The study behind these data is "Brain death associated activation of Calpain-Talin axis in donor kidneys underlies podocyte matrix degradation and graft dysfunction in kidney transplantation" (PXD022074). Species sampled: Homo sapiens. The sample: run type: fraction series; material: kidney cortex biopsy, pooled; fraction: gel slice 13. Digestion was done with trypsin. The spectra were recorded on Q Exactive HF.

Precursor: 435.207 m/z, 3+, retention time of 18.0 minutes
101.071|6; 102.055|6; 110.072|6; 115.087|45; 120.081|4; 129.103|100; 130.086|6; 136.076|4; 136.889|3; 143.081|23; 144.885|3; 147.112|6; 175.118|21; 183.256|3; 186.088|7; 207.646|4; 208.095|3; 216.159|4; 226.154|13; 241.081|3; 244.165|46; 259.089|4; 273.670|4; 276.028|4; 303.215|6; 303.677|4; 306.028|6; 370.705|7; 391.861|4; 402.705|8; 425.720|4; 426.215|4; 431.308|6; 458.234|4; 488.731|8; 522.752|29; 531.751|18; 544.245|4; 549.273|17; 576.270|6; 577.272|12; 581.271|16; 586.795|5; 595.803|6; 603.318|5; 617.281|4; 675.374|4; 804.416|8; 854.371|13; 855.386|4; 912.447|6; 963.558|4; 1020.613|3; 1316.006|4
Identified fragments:
147.112  y1
244.165  y2
402.705  y6++
488.731  y8++
581.271  y10++
143.081  b2
129.103  y1-H2O
130.086  y1-NH3
226.154  y2-H2O
370.705  y6-CH4SO++
912.447  y8-CH4SO
544.245  y9-NH3++
549.273  y10-CH4SO++
115.087  a2
101.071  imm. Q
102.055  imm. E
Plausible peptides: {"AAGQGDM(+15.99)RQEPK": 0.90}
Molecular formula: C51H86N18O20S
Calculated mass: 1302.5986 Da
Bond coverage: 5 of 11
Protein's organism: Homo sapiens
Precursor neutral mass: 1302.599 Da
Residues whose order the peaks leave open: G3-Q4, G5-D6, M7-E10